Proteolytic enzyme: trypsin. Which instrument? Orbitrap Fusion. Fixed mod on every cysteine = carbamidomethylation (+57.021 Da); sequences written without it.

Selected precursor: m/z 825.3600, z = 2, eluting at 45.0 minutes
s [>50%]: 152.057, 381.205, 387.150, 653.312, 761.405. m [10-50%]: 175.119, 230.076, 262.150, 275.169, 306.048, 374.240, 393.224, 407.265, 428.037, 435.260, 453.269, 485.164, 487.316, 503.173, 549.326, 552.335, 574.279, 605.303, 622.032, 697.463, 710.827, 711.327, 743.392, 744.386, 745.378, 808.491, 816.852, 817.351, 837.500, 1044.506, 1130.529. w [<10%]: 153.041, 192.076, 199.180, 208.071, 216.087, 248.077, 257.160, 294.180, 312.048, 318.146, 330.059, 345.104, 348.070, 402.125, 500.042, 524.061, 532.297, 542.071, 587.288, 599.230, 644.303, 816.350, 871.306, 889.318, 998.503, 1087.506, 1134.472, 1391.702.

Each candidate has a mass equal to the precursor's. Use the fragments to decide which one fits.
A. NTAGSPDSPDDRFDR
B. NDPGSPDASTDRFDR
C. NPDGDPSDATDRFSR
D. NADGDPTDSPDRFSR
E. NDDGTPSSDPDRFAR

E, which is NDDGTPSSDPDRFAR. Count of matched b and y ions: 1 for A, 3 for B, 2 for C, 2 for D and 12 for E.

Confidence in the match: 0.99
Peaks accounted for: y1 at 175.119, b2 at 230.076, b3 at 345.104, int. PSSD at 387.150, y3 at 393.224, b4 at 402.125, b5-18 at 485.164, b5 at 503.173, y4-17 at 532.297, y4 at 549.326, y10^2+ at 574.279, int. PSSDPD at 599.230, y12-18^2+ at 644.303, y12^2+ at 653.312, y13^2+ at 710.827, y13^2+ iso1 at 711.327, y6-18 at 743.392, y6-17 at 744.386, y6 at 761.405, precursor-18^2+ at 816.350, precursor-17^2+ at 816.852, precursor-17^2+ iso1 at 817.351, b9-18 at 871.306, b9 at 889.318, y10-17 at 1130.529